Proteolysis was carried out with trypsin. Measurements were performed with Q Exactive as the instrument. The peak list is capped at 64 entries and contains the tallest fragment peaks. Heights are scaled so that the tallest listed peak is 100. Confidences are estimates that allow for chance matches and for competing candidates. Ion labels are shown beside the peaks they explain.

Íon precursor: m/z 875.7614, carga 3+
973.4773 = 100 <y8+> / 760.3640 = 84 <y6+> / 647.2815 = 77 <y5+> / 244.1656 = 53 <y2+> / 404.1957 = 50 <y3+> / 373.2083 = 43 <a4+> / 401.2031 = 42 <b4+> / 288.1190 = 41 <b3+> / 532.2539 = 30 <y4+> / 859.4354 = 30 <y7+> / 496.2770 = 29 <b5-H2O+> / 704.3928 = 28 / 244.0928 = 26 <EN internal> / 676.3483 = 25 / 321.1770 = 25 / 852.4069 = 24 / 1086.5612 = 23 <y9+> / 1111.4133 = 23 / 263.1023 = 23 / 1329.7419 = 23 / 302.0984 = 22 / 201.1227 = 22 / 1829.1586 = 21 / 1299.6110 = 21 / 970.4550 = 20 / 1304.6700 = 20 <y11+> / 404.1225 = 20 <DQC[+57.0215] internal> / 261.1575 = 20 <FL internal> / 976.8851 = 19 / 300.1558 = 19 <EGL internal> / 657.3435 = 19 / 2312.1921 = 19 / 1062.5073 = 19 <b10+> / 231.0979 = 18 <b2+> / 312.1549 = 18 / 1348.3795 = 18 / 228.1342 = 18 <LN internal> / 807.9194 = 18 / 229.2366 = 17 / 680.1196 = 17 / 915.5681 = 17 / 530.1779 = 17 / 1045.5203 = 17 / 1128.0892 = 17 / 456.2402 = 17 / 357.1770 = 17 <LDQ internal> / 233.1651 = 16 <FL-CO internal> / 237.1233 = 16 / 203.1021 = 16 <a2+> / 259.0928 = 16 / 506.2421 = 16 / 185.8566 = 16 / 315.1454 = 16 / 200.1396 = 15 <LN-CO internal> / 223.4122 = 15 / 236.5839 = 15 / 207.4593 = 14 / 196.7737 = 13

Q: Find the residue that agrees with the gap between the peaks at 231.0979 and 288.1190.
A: Gap of 57.0211 observed, consistent with residue mass 57.0215 for glycine (G).

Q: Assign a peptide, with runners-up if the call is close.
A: TEGLITGENFMQAFLNVLDQC[+57.0215]PK [0.99]

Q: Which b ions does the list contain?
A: b2, b3, b4 and b10.

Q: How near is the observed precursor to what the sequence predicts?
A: A theoretical m/z of 875.7611 puts the error at +0.3 ppm.

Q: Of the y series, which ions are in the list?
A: y2, y3, y4, y5, y6, y7, y8, y9 and y11.

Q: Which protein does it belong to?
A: Eukaryotic translation initiation factor 4 gamma 2 (eif4g2b, A0A8C4NTB9), residues 643 to 665.